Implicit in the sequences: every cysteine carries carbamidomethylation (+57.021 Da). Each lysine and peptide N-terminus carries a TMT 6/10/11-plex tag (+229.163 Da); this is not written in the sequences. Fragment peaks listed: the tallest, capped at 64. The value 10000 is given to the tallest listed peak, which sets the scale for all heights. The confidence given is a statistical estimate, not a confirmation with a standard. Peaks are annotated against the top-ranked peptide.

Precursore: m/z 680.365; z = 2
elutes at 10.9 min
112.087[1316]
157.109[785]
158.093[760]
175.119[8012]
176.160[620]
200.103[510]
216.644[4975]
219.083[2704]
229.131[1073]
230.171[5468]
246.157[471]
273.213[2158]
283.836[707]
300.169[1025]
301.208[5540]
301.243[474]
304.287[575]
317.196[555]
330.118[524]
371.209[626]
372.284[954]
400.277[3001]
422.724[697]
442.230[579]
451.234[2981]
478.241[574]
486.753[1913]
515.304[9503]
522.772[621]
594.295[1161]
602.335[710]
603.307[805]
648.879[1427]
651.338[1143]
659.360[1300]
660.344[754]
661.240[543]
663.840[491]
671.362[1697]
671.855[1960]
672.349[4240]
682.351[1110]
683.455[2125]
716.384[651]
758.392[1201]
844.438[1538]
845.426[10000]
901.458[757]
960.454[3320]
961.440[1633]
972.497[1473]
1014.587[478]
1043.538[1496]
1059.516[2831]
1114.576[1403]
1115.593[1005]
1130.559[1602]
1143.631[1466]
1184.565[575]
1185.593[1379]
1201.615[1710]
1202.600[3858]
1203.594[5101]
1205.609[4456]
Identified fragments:
| m/z | ion |
|---|---|
| 112.09 | Imm-R-NH3 |
| 157.11 | y1-H2O+ |
| 158.09 | y1-NH3+ |
| 175.12 | y1+ |
| 200.10 | internal GAA |
| 229.13 | y2-NH3+ |
| 230.17 | whole tag |
| 246.16 | y2+ |
| 273.21 | a1+ |
| 300.17 | y3-NH3+ |
| 301.21 | b1+ |
| 317.20 | y3+ |
| 371.21 | y4-NH3+ |
| 372.28 | a2+ |
| 400.28 | b2+ |
| 515.30 | b3+ |
| 602.34 | b4+ |
| 659.36 | b5+ |
| 671.36 | precursor-H2O++ |
| 671.86 | precursor-NH3++ |
| 716.38 | b6+ |
| 758.39 | y9+ |
| 844.44 | b7+ |
| 845.43 | y10+ |
| 901.46 | b8+ |
| 960.45 | y11+ |
| 972.50 | b9+ |
| 1043.54 | b10+ |
| 1059.52 | y12+ |
| 1114.58 | b11+ |
Proposed sequence: AVDSGGQGAAAAR (prob. 99%)
Modifications: only the fixed ones
Chemical formula: C52[13C]4H95N18[15N]O20
Theoretical neutral mass: 1358.7105 Da
Share of listed intensity explained: 57%
Bond coverage: 12 of 12
Precursor neutral mass: 1358.715 Da

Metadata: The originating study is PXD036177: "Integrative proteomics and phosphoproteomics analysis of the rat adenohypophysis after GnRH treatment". This sample is of Rattus norvegicus origin. Protein cleavage by trypsin. Fragmentation was carried out by HCD, with Q Exactive HF as the instrument.